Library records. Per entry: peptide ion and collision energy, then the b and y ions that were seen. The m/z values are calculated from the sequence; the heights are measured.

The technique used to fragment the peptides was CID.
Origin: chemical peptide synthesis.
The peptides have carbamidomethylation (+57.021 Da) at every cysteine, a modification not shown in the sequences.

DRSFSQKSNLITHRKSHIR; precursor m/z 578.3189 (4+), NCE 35
171.436/1 (y4+++)
175.119/5 (y1+)
180.087/1 (b3++)
213.135/1 (y3++)
214.134/1 (y5+++)
266.168/1 (y6+++)
272.135/12 (b2+)
288.203/2 (y2+)
297.138/2 (b5++)
345.537/1 (y8+++)
359.167/3 (b3+)
361.167/1 (b6++)
383.232/2 (y9+++)
388.532/2 (b10+++)
398.749/4 (y6++)
420.926/3 (y10+++)
425.214/4 (b7++)
425.262/4 (y3+)
426.226/2 (b11+++)
458.941/5 (y11+++)
459.909/8 (b12+++)
467.278/6 (y7++)
468.730/16 (b8++)
487.951/27 (y12+++)
505.595/3 (b13+++)
506.236/13 (b4+)
512.294/7 (y4+)
517.802/17 (y8++)
530.650/19 (y13+++)
573.336/1 (y14+++)
574.344/1 (y9++)
582.294/1 (b10++)
593.268/14 (b5+)
600.327/4 (b15+++)
629.338/4 (b16+++)
630.886/22 (y10++)
638.836/4 (b11++)
640.389/11 (y5+)
651.369/6 (y16+++)
675.024/4 (b17+++)
680.380/13 (y17+++)
687.907/73 (y11++)
689.360/21 (b12++)
712.719/33 (b18+++)
721.326/40 (b6+)
731.423/88 (y12++)
732.414/100 (y18+++)
757.889/3 (b13++)
795.471/25 (y13++)
796.490/7 (y6+)
849.421/12 (b7+)
859.500/2 (y14++)
903.016/1 (y15++)
933.549/1 (y7+)
936.453/1 (b8+)
943.503/1 (b16++)
976.550/1 (y16++)
1012.033/1 (b17++)
1034.597/1 (y8+)
1050.496/1 (b9+)
1098.117/1 (y18++)
1147.681/1 (y9+)
1163.580/1 (b10+)
1276.664/1 (b11+)
1377.712/1 (b12+)

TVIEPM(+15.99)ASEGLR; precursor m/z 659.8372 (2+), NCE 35
201.123/9 (b2+)
288.203/1 (y2+)
314.207/13 (b3+)
345.224/3 (y3+)
390.189/2 (y7++)
438.716/58 (y8++)
443.250/29 (b4+)
474.267/4 (y4+)
503.237/3 (y9++)
540.303/2 (b5+)
559.779/60 (y10++)
561.299/8 (y5+)
609.313/2 (y11++)
632.336/6 (y6+)
687.338/1 (b6+)
758.375/3 (b7+)
779.372/2 (y7+)
845.407/3 (b8+)
876.424/100 (y8+)
974.450/2 (b9+)
1005.467/31 (y9+)
1031.471/1 (b10+)
1118.551/22 (y10+)
1144.555/3 (b11+)

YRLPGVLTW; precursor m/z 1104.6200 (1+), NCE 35
320.172/41 (b2+)
419.229/8 (y3+)
433.256/63 (b3+)
530.309/5 (b4+)
587.330/18 (b5+)
672.372/100 (y6+)
686.398/22 (b6+)
785.456/64 (y7+)
799.482/47 (b7+)
900.530/98 (b8+)
941.557/69 (y8+)

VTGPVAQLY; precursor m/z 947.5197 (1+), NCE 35
295.165/1 (y2+)
355.198/2 (b4+)
423.224/3 (y3+)
454.266/6 (b5+)
494.261/4 (y4+)
525.303/13 (b6+)
593.329/2 (y5+)
653.362/30 (b7+)
690.382/16 (y6+)
747.404/50 (y7+)
766.446/100 (b8+)
848.451/3 (y8+)

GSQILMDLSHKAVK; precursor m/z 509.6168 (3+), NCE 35
145.061/1 (b2+)
147.113/1 (y1+)
159.113/1 (y3++)
223.160/1 (y4++)
246.181/1 (y2+)
273.119/12 (b3+)
317.218/1 (y3+)
335.206/2 (y6++)
386.203/13 (b4+)
391.748/12 (y7++)
445.313/1 (y4+)
449.261/7 (y8++)
499.287/15 (b5+)
514.781/3 (y9++)
541.769/1 (b10++)
571.324/91 (y10++)
582.372/1 (y5+)
605.816/1 (b11++)
627.866/100 (y11++)
630.328/4 (b6+)
669.404/3 (y6+)
690.869/5 (b13++)
691.895/59 (y12++)
735.411/1 (y13++)
745.355/2 (b7+)
782.488/1 (y7+)
858.439/1 (b8+)
897.515/1 (y8+)
945.471/1 (b9+)
1028.556/1 (y9+)
1082.530/1 (b10+)
1141.640/1 (y10+)

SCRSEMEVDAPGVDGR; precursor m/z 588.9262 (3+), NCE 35
174.087/1 (y3++)
175.119/3 (y1+)
232.140/28 (y2+)
246.105/1 (b4++)
248.070/1 (b2+)
252.132/1 (y5++)
300.659/51 (y6++)
336.177/8 (y7++)
347.167/9 (y3+)
376.147/2 (b6++)
393.691/2 (y8++)
404.171/3 (b3+)
440.668/7 (b7++)
443.225/10 (y9++)
446.236/6 (y4+)
490.202/46 (b8++)
491.203/11 (b4+)
503.257/18 (y5+)
547.716/25 (b9++)
573.266/6 (y11++)
583.234/26 (b10++)
600.310/100 (y6+)
620.246/3 (b5+)
631.761/5 (b11++)
637.788/5 (y12++)
660.271/12 (b12++)
671.347/13 (y7+)
709.806/9 (b13++)
751.286/3 (b6+)
759.354/3 (y14++)
767.319/5 (b14++)
786.374/29 (y8+)
795.830/4 (b15++)
839.370/1 (y15++)
880.329/10 (b7+)
885.442/4 (y9+)
979.397/4 (b8+)
1014.485/1 (y10+)
1094.424/4 (b9+)
1145.526/1 (y11+)
1165.461/16 (b10+)
1319.536/1 (b12+)

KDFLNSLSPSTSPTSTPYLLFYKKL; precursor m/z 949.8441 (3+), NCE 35
276.181/1 (y4++)
309.666/1 (b5++)
349.715/2 (y5++)
353.182/3 (b6++)
388.292/7 (y3+)
391.198/4 (b3+)
406.257/1 (y6++)
453.240/4 (b8++)
504.282/9 (b4+)
544.331/6 (y8++)
545.282/4 (b10++)
551.355/11 (y4+)
592.858/19 (y9++)
618.325/8 (b5+)
639.322/5 (b12++)
643.381/8 (y10++)
698.424/21 (y5+)
705.357/11 (b6+)
737.421/8 (y12++)
738.372/14 (b14++)
785.948/55 (y13++)
811.508/27 (y6+)
818.441/61 (b7+)
829.464/24 (y14++)
832.412/12 (b16++)
879.987/17 (y15++)
880.939/8 (b17++)
905.473/100 (b8+)
923.503/20 (y16++)
924.592/16 (y7+)
962.470/6 (b18++)
972.030/45 (y17++)
1002.525/4 (b9+)
1015.546/45 (y18++)
1019.012/5 (b19++)
1072.088/10 (y19++)
1075.554/7 (b20++)
1087.655/9 (y8+)
1089.557/12 (b10+)
1115.604/11 (y20++)
1149.089/7 (b21++)
1172.625/28 (y21++)
1184.708/62 (y9+)
1190.605/12 (b11+)
1229.167/18 (y22++)
1230.620/4 (b22++)
1277.637/40 (b12+)
1285.755/29 (y10+)
1294.668/24 (b23++)
1302.702/20 (y23++)
1358.715/11 (b24++)
1360.215/26 (y24++)
1372.787/11 (y11+)
1374.690/3 (b13+)
1473.835/9 (y12+)
1475.738/4 (b14+)
1562.770/2 (b15+)
1570.888/20 (y13+)
1657.920/3 (y14+)
1663.817/8 (b16+)
1758.968/1 (y15+)
1760.870/1 (b17+)
1846.000/1 (y16+)
1923.933/1 (b18+)
1943.052/1 (y17+)

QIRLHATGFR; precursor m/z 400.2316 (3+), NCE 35
161.597/1 (y2++)
175.119/6 (y1+)
199.629/1 (b3++)
240.632/2 (y4++)
242.150/2 (b2+)
256.171/1 (b4++)
276.150/7 (y5++)
322.187/3 (y2+)
344.680/8 (y6++)
379.209/49 (y3+)
398.251/1 (b3+)
410.743/6 (b7++)
439.254/2 (b8++)
479.272/24 (y8++)
480.257/100 (y4+)
511.335/5 (b4+)
512.788/6 (b9++)
535.815/8 (y9++)
551.294/95 (y5+)
648.394/10 (b5+)
688.353/1 (y6+)
719.431/1 (b6+)
801.437/1 (y7+)
877.500/1 (b8+)
1024.569/1 (b9+)

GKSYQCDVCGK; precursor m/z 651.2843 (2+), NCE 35
186.124/5 (b2+)
204.134/7 (y2+)
273.156/10 (b3+)
282.642/2 (b5++)
364.165/46 (y3+)
369.649/3 (y6++)
436.219/11 (b4+)
463.233/77 (y4+)
515.210/6 (y8++)
549.721/27 (b9++)
564.278/21 (b5+)
578.232/23 (b10++)
578.260/23 (y5+)
724.308/6 (b6+)
738.291/39 (y6+)
839.335/59 (b7+)
866.349/26 (y7+)
938.404/33 (b8+)
1029.413/32 (y8+)
1098.434/31 (b9+)
1116.445/100 (y9+)
1155.456/26 (b10+)